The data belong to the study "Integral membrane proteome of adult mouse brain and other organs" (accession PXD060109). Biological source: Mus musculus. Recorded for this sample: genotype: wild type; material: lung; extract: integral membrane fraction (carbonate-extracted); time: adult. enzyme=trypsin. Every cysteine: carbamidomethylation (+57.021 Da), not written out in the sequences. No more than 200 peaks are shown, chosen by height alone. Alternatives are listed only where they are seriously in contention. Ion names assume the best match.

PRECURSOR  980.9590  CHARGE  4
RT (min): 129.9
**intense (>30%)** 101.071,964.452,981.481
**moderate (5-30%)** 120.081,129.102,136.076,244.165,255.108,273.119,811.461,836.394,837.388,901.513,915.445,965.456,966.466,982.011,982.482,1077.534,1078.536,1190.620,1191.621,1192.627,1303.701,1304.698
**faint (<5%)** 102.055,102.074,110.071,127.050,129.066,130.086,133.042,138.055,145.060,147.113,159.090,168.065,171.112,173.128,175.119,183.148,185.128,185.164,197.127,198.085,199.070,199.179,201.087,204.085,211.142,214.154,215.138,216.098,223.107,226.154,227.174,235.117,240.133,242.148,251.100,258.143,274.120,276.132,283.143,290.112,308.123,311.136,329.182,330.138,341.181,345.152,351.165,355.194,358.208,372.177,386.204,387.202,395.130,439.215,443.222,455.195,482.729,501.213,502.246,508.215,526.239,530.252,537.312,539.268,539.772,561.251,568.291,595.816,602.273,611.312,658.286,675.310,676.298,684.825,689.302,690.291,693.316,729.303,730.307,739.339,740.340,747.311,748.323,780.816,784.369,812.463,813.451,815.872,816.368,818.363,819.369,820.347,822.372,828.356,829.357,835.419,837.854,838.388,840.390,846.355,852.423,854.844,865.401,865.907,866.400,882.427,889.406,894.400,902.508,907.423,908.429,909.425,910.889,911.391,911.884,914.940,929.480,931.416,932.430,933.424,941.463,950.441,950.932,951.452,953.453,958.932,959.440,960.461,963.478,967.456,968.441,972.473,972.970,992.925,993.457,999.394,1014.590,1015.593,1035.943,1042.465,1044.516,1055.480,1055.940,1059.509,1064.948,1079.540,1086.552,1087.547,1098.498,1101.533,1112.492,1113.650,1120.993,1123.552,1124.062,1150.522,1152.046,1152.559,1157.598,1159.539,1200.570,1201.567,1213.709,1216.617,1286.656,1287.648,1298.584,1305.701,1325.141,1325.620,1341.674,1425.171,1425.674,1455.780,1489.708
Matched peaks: no assignments
Interpretation: not identified